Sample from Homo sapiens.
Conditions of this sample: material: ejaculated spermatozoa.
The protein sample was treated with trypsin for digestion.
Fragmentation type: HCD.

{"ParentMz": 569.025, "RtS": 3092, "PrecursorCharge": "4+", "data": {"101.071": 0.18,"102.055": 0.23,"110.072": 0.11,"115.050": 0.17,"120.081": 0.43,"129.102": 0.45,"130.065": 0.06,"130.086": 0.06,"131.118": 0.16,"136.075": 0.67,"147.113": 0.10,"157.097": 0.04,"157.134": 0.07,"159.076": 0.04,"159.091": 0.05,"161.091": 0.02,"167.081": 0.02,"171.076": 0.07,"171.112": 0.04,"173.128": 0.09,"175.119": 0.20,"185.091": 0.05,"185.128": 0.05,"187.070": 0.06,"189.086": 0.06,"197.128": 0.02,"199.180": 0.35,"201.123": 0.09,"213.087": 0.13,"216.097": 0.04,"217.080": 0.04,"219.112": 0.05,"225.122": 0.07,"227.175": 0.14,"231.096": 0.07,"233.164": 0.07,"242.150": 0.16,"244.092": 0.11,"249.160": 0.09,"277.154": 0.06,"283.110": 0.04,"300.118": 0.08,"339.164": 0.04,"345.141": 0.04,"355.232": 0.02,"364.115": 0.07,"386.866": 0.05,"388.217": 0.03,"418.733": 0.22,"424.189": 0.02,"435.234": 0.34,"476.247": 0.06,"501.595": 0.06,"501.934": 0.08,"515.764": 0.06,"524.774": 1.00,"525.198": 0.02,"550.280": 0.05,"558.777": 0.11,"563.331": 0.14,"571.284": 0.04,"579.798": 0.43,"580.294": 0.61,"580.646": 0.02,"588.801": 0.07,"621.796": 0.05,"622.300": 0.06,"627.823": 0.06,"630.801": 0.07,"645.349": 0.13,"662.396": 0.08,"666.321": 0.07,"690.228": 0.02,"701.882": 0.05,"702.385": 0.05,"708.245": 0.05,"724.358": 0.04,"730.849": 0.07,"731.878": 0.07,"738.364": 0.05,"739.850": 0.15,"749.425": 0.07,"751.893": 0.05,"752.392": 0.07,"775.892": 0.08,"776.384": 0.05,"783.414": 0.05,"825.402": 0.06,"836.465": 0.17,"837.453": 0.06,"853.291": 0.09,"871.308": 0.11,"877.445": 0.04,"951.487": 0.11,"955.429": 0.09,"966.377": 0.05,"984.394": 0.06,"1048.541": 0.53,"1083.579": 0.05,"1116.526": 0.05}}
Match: GGETSEM[+15.9949]YLIQPDSSVKPYR
Est. probability: 0.99
Not ruled out: none in contention
Modified residues: oxidation on M7
Intensity explained: 66%
Bond coverage: 15 of 19
Source protein: Fibrinogen beta chain (FGB, P02675)
Residues: 248-267
Taxon: Homo sapiens
Identified fragments:
524.774 → y9²⁺
136.075 → immonium Y
580.294 → y10-NH3²⁺
1048.541 → y9
579.798 → y10-H2O²⁺
199.180 → internal LI-CO
435.234 → y3
102.055 → immonium E
418.733 → y7²⁺
175.119 → y1
101.071 → immonium Q
836.465 → y7
115.050 → b2
242.150 → internal IQ
227.175 → internal LI
563.331 → y4
213.087 → internal PD
645.349 → y11²⁺
244.092 → b3
951.487 → y8
871.308 → b8
249.160 → internal YL-CO
853.291 → b8-H2O
300.118 → internal PDS
662.396 → y5
588.801 → y10²⁺
231.096 → internal ET
749.425 → y6
364.115 → internal SEM[+15.9949]
171.076 → internal TS-H2O
187.070 → internal GE
984.394 → b9
515.764 → y9-H2O²⁺
476.247 → y8²⁺
277.154 → internal YL
189.086 → internal TS
708.245 → b7
783.414 → y13²⁺
185.091 → internal PD-CO
702.385 → y12²⁺ M+1
966.377 → b9-H2O
701.882 → y12²⁺
345.141 → b4
217.080 → internal SE
159.076 → internal GE-CO
216.097 → a3
161.091 → internal TS-CO
424.189 → internal M[+15.9949]YL
690.228 → b7-H2O
355.232 → internal LIQ